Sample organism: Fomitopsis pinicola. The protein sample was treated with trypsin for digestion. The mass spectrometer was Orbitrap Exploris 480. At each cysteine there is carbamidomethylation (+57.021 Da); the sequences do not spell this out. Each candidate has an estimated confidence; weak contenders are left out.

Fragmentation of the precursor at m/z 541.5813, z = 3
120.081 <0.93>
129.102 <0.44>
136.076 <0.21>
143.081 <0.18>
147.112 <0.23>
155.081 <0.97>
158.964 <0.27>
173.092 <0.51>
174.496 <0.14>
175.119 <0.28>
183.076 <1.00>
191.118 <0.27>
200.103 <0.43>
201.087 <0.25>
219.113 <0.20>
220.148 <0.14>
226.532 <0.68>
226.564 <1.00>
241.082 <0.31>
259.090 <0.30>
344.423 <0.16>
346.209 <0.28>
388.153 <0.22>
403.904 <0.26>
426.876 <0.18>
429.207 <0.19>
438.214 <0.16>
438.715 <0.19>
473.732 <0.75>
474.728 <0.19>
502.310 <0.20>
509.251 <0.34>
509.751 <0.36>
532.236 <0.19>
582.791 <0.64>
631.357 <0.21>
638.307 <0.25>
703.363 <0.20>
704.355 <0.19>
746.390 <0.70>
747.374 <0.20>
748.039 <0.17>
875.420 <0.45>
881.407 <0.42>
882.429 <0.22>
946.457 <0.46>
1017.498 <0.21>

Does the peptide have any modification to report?
No modifications to list.

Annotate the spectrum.
147.11 y1 | 502.31 y4 | 631.36 y5 | 875.42 y7 | 438.21 y7++ | 946.46 y8 | 473.73 y8++ | 1017.50 y9 | 509.25 y9++ | 582.79 y10++ | 201.09 b2 | 129.10 y1-H2O | 429.21 y7-H2O++ | 638.31 y11-H2O++ | 183.08 b2-H2O | 173.09 a2 | 143.08 internal-AA | 191.12 internal-FA-CO | 200.10 internal-AQ | 219.11 internal-FA | 241.08 internal-EE-H2O | 259.09 internal-EE | 120.08 imm. F | 509.75 y9++ isotope

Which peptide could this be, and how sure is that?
{"EAEEFAAEDEAQRK": "99%"}

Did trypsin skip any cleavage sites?
1, on the C-terminal side of R13.

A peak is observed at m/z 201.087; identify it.
The ion b2 accounts for m/z 201.087: the first 2 residues (EA), charge 1+.

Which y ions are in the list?
y1, y4, y5, y7, y8, y9 and y10.